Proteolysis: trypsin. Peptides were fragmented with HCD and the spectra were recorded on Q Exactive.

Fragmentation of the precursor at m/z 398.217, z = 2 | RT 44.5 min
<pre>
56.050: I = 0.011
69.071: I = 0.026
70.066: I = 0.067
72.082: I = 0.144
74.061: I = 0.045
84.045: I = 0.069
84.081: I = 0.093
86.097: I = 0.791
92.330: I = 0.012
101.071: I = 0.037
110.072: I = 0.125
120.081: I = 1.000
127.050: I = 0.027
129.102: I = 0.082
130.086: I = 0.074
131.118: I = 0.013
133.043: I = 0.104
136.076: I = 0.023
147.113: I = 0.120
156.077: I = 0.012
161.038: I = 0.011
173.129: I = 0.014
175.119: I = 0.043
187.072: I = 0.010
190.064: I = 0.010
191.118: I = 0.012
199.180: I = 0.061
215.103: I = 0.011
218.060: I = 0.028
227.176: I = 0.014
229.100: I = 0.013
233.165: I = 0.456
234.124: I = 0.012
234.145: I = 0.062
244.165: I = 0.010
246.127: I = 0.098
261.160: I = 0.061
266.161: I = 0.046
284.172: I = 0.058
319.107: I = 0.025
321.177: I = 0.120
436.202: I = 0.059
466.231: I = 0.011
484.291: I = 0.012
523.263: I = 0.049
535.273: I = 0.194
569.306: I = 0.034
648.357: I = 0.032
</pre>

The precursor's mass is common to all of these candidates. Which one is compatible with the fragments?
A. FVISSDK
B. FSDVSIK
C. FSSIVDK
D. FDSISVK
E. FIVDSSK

E, namely FIVDSSK. The matched b and y ions number 3 for A, 2 for B, 2 for C, 2 for D and 7 for E.

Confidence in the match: near certain
Peak identities: 72.082 [Imm-V], 84.081 [Imm-K-NH3], 86.097 [Imm-L/I], 120.081 [Imm-F], 129.102 [y1-H2O], 130.086 [y1-NH3], 147.113 [y1], 215.103 [internal VD], 233.165 [a2], 234.145 [y2], 261.160 [b2], 321.177 [y3], 436.202 [y4], 535.273 [y5], 648.357 [y6]